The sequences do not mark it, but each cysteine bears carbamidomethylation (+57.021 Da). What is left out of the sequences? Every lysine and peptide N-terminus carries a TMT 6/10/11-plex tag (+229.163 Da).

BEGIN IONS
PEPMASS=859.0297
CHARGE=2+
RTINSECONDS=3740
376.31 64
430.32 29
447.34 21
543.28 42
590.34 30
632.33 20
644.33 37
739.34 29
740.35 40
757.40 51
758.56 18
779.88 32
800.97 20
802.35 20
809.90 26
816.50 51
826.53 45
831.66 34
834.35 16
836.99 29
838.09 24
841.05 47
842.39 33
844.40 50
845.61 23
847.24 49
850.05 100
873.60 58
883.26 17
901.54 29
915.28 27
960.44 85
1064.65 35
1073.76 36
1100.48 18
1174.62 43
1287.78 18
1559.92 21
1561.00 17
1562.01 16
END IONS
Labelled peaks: {"y1+": 376.31, "y3+": 590.34, "y5+": 816.50, "y6+": 873.60, "y7+": 960.44, "y8+": 1073.76, "y9+": 1174.62, "y10+": 1287.78, "b2+": 430.32, "b3+": 543.28, "b4+": 644.33, "b5+": 757.40, "b6+": 844.40, "b7+": 901.54, "b5-H2O+": 739.34, "b6-H2O+": 826.53, "precursor-H2O++": 850.05, "b5+ isotope": 758.56}
ID: SLLTLSGPETLK (confident)
Elemental formula: C72[13C]8H139N15[15N]2O23
Precursor error: +0.6 ppm
Matched intensity: 58%
Backbone bonds with an ion: 8 of 11
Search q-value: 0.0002
Residues the ladder does not order: S1-L2, P8-E9, T10-L11

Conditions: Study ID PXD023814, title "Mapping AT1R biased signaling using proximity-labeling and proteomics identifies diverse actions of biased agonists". Taxon: Homo sapiens. The proteins underwent trypsin digestion. The fragments were produced by CID. Fragment m/z values are accurate only to about 0.5.